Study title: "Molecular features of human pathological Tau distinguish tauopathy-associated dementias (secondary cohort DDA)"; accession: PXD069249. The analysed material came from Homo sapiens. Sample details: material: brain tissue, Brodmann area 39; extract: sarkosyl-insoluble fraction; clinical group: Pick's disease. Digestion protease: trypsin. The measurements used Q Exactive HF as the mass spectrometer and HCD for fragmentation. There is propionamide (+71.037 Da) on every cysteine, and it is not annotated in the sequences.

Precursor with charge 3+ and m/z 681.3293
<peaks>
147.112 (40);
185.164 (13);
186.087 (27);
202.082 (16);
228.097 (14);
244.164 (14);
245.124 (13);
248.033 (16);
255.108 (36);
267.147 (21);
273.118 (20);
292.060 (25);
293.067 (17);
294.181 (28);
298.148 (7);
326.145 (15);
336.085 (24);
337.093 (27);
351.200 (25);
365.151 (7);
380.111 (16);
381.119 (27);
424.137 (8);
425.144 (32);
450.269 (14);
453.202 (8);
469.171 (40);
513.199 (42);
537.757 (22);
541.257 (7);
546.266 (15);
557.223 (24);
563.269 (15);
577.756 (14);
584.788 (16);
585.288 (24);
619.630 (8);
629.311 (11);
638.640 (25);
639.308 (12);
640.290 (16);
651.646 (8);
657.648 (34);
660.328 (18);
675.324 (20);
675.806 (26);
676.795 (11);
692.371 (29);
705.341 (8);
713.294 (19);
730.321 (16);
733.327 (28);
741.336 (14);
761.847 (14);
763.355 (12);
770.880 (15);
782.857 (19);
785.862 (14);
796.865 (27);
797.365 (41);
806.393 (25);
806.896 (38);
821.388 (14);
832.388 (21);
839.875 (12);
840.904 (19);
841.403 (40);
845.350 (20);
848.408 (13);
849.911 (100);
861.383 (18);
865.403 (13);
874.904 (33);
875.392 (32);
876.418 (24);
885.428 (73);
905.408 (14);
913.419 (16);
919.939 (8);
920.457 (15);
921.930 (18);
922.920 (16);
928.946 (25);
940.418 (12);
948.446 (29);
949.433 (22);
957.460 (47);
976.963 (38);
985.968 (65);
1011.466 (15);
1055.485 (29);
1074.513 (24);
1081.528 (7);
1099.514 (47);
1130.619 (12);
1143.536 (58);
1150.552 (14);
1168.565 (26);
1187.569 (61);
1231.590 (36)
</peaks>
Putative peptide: AGGSASAMLQPLLDNQVGFK + a calcium ion in place of two protons (+37.947 Da) (site open)
Confidence: good, 90%
Other possibilities: -
Protein: Proteasome subunit beta type-1 (PSMB1, P20618)
Protein positions: 165-184
Neutral mass: 2040.966 Da
Explained peaks:
- y1, 147.112
- b3, 186.087
- internal GGS, 202.082
- a4, 245.124
- b4-18, 255.108
- b4, 273.118
- y2, 294.181
- b5-18, 326.145
- y3, 351.200
- y4, 450.269
- y10^2, 584.788
- y17^3, 619.630
- y18^3, 638.640
- y19^3, 657.648
- parent-18^3, 675.324
- y6, 692.371
- y13^2, 770.880
- y14^2, 806.393
- y14^2 M+1, 806.896
- y15-18^2, 840.904
- y15-17^2, 841.403
- y7, 845.350
- y15^2, 849.911
- y16-18^2, 876.418
- y16^2, 885.428
- y17-18^2, 919.939
- y17^2, 928.946
- y8-18, 940.418
- y18-18^2, 948.446
- y18^2, 957.460
- y19-18^2, 976.963
- y19^2, 985.968
- y10-18, 1150.552
- y10, 1168.565